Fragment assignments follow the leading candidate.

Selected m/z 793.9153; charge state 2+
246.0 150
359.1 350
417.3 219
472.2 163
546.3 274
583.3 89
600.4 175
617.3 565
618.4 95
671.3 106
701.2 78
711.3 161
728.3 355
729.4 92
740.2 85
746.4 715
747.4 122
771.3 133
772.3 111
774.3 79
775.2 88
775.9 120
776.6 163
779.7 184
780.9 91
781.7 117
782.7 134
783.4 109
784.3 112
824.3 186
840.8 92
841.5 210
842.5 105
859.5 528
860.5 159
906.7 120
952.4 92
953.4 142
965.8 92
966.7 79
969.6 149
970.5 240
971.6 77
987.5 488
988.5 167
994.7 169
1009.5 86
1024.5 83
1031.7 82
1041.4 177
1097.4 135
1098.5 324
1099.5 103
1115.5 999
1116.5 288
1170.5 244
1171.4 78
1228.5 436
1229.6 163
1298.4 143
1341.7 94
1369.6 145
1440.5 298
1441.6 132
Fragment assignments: 417.3 y4, 546.3 y5, 617.3 y6, 746.4 y7, 859.5 y8, 987.5 y9, 1115.5 y10, 1228.5 y11, 1341.7 y12, 671.3 y12++, 246.0 b2, 359.1 b3, 472.2 b4, 600.4 b5, 728.3 b6, 841.5 b7, 970.5 b8, 1041.4 b9, 1170.5 b10, 1369.6 b12, 1098.5 y10-NH3, 583.3 b5-NH3, 711.3 b6-NH3, 952.4 b8-H2O, 953.4 b8-NH3, 1024.5 b9-NH3, 618.4 y6 M+1, 729.4 b6 M+1, 747.4 y7 M+1, 842.5 b7 M+1, 860.5 y8 M+1, 971.6 b8 M+1, 988.5 y9 M+1, 1099.5 y10-NH3 M+1, 1116.5 y10 M+1, 1171.4 b10 M+1, 1229.6 y11 M+1
Ranked matches:
- MNIIQQLEAEQAAK | high
Molecular formula: C67H115N19O23S
Monoisotopic mass: 1585.8134 Da
Backbone bonds with an ion: 10 of 13
Stretches of unproven order: M1-N2, Q11-A12, A13-K14

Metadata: Peptides were produced with trypsin as the protease. Spectra from LTQ Orbitrap, fragmentation method CID. Fragment masses are of low resolution, good to about 0.5 m/z.